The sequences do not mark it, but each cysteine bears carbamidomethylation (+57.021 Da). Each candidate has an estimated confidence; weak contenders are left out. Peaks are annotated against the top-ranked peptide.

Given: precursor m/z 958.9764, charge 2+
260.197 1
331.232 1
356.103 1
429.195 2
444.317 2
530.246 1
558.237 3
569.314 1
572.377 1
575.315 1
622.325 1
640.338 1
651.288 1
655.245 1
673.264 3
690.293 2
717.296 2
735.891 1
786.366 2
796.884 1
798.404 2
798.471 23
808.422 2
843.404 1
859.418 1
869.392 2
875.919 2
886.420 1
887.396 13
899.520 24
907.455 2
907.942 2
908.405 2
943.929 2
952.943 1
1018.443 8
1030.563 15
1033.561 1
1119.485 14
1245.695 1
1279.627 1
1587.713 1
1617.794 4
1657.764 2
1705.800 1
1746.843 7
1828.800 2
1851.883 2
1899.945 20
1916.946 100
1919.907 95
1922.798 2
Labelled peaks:
260.20	y2
331.23	y3
429.20	b4
444.32	y4
530.25	a5
558.24	b5
572.38	y5
673.26	b6
798.47	y7
869.39	b7-H2O
887.40	b7
899.52	y8
1018.44	b8
1030.56	y9
1119.49	b9
1617.79	y13
1657.76	b14
1746.84	y14
1916.95	precursor
Shortlist:
1. AVEEEDK(hib)MTPEQLAIK	good
Molecular formula: C82H137N19O31S; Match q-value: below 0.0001; From protein: 26S proteasome non-ATPase regulatory subunit 14 (Psmd14, O35593); Protein positions: 258-273

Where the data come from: The biological source of the sample is Mus musculus. Sample details: material: kidney. Proteins were digested with trypsin. Source instrument: timsTOF Pro. The peak lists were processed by MaxQuant, which moves fragments of known charge to their 1+ m/z.